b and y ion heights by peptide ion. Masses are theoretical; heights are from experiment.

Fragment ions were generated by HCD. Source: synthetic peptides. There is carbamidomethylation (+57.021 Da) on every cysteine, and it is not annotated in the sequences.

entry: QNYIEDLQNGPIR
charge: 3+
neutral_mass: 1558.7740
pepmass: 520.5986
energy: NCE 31
mzs: [175.119, 193.132, 221.642, 243.109, 278.664, 288.203, 342.693, 385.256, 406.172, 442.277, 519.256, 556.320, 577.812, 648.299, 684.379, 763.326, 797.463, 912.490, 1041.532]
intensities: [331, 25, 40, 217, 14, 182, 22, 313, 274, 629, 197, 1000, 7, 83, 294, 458, 46, 117, 29]
ann: ["y1", "y3++", "y4++", "b2", "y5++", "y2", "y6++", "y3", "b3", "y4", "b4", "y5", "y10++", "b5", "y6", "b6", "y7", "y8", "y9"]

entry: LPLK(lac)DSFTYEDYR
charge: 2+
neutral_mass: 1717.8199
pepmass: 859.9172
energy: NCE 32
mzs: [175.119, 211.144, 324.228, 338.182, 453.209, 524.344, 582.252, 639.371, 698.307, 726.403, 745.315, 754.849, 803.375, 846.363, 974.519, 993.431, 1080.463, 1195.490, 1395.606, 1508.690, 1605.743]
intensities: [771, 571, 187, 1000, 117, 130, 37, 130, 194, 11, 276, 42, 769, 160, 15, 104, 297, 379, 540, 181, 30]
ann: ["y1", "b2", "b3", "y2", "y3", "b4", "y4", "b5", "y10++", "b6", "y5", "y11++", "y12++", "y6", "b8", "y7", "y8", "y9", "y10", "y11", "y12"]

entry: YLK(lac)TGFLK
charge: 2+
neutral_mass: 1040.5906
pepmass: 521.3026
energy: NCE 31
mzs: [147.113, 260.197, 277.155, 383.229, 407.265, 439.771, 464.287, 477.271, 565.334, 635.340, 765.451, 782.408, 878.535]
intensities: [566, 119, 163, 131, 73, 134, 177, 187, 640, 10, 1000, 31, 288]
ann: ["y1", "y2", "b2", "y6++", "y3", "y7++", "y4", "b3", "y5", "b5", "y6", "b6", "y7"]

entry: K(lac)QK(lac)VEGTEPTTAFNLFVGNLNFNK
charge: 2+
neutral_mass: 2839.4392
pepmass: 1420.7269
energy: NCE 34
mzs: [147.113, 261.156, 329.182, 408.224, 522.267, 529.298, 628.366, 635.351, 806.416, 905.484, 1052.552]
intensities: [101, 200, 804, 159, 242, 1000, 248, 153, 369, 196, 255]
ann: ["y1", "y2", "b2", "y3", "y4", "b3", "b4", "y5", "y7", "y8", "y9"]

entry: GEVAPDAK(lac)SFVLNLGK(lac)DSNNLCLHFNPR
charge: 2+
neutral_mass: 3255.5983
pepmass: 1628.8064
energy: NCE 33
mzs: [175.119, 187.071, 272.172, 286.140, 357.177, 386.215, 454.230, 533.283, 640.294, 670.342, 783.426, 840.410, 927.442, 1074.510, 1173.579, 1237.597, 1286.663, 1402.195, 1513.790, 1686.802, 1743.823]
intensities: [237, 287, 733, 547, 161, 486, 77, 712, 160, 1000, 439, 208, 115, 118, 115, 72, 39, 53, 40, 102, 148]
ann: ["y1", "b2", "y2", "b3", "b4", "y3", "b5", "y4", "b7", "y5", "y6", "b8", "b9", "b10", "b11", "b22++", "b12", "y23++", "b14", "y13", "y14"]

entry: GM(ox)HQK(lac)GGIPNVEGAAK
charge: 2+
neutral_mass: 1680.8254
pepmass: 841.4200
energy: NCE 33
mzs: [147.113, 218.150, 289.187, 342.123, 346.208, 470.182, 475.251, 574.320, 670.298, 688.362, 727.319, 739.392, 784.341, 785.415, 897.425, 955.521, 1012.542, 1108.520, 1212.658, 1340.717]
intensities: [232, 392, 77, 147, 488, 223, 239, 109, 216, 60, 51, 391, 103, 1000, 326, 79, 628, 59, 417, 107]
ann: ["y1", "y2", "y3", "b3", "y4", "b4", "y5", "y6", "b5", "y7", "b6", "y14++", "b7", "y8", "b8", "y10", "y11", "b10", "y12", "y13"]

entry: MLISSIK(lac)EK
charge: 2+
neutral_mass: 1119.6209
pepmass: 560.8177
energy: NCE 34
mzs: [147.113, 245.132, 276.155, 358.216, 476.271, 589.356, 676.388, 763.420, 876.504, 989.588]
intensities: [241, 667, 67, 63, 378, 130, 249, 1000, 839, 191]
ann: ["y1", "b2", "y2", "b3", "y3", "y4", "y5", "y6", "y7", "y8"]

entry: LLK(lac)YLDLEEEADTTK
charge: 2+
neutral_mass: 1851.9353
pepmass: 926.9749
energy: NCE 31
mzs: [147.113, 227.175, 248.160, 349.208, 397.182, 427.292, 464.235, 535.272, 590.355, 664.315, 793.357, 818.466, 922.400, 1035.484, 1150.511, 1263.595, 1426.658, 1626.775]
intensities: [286, 397, 64, 576, 74, 1000, 124, 71, 195, 249, 161, 149, 239, 300, 648, 871, 586, 21]
ann: ["y1", "b2", "y2", "y3", "y7++", "b3", "y4", "y5", "b4", "y6", "y7", "b6", "y8", "y9", "y10", "y11", "y12", "y13"]

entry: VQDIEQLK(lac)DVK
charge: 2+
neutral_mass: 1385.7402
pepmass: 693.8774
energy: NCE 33
mzs: [147.113, 228.134, 246.181, 343.161, 361.208, 561.324, 674.408, 802.467, 931.509, 1044.594, 1159.620]
intensities: [236, 464, 175, 527, 174, 303, 193, 204, 493, 233, 1000]
ann: ["y1", "b2", "y2", "b3", "y3", "y4", "y5", "y6", "y7", "y8", "y9"]

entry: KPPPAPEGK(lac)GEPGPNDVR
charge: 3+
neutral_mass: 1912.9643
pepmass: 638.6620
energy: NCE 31
mzs: [175.119, 195.111, 226.155, 252.132, 274.187, 300.659, 323.208, 329.169, 377.696, 487.769, 491.298, 516.280, 580.801, 599.297, 600.310, 657.331, 657.838, 712.344, 717.393, 754.384, 774.414, 844.916, 883.427, 940.448, 974.531, 1031.552, 1140.564, 1160.595, 1197.586]
intensities: [213, 20, 155, 6, 383, 114, 6, 43, 494, 93, 42, 35, 133, 28, 171, 164, 27, 13, 56, 1000, 31, 30, 13, 101, 83, 103, 12, 211, 8]
ann: ["y1", "y3++", "b2", "y4++", "y2", "y5++", "b3", "y6++", "y7++", "b9++", "b5", "b10++", "b11++", "y11++", "y5", "y6", "b13++", "y13++", "b7", "y7", "b8", "y16++", "y8", "y9", "b9", "b10", "y10", "b11", "y11"]

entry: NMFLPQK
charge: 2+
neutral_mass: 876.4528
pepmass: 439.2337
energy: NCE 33
mzs: [147.113, 246.091, 275.171, 372.224, 382.212, 393.159, 485.308, 632.377, 763.417]
intensities: [225, 67, 104, 1000, 25, 65, 213, 135, 35]
ann: ["y1", "b2", "y2", "y3", "y6++", "b3", "y4", "y5", "y6"]

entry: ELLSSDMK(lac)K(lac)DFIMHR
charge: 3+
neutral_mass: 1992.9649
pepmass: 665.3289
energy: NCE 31
mzs: [175.119, 222.113, 243.134, 312.178, 356.218, 443.218, 488.736, 509.761, 556.302, 609.819, 645.309, 646.308, 675.339, 703.371, 732.852, 776.368, 818.398, 819.884, 876.426, 910.434, 932.968, 976.466, 1018.514, 1218.630, 1438.677, 1464.697]
intensities: [1000, 43, 469, 425, 76, 731, 73, 56, 214, 126, 13, 16, 274, 168, 227, 163, 571, 545, 234, 19, 14, 7, 498, 297, 29, 25]
ann: ["y1", "y3++", "b2", "y2", "b3", "y3", "b8++", "y7++", "y4", "y8++", "b6", "b10++", "y9++", "y5", "y10++", "y11++", "y6", "y12++", "y13++", "b14++", "y14++", "b8", "y7", "y8", "b11", "y10"]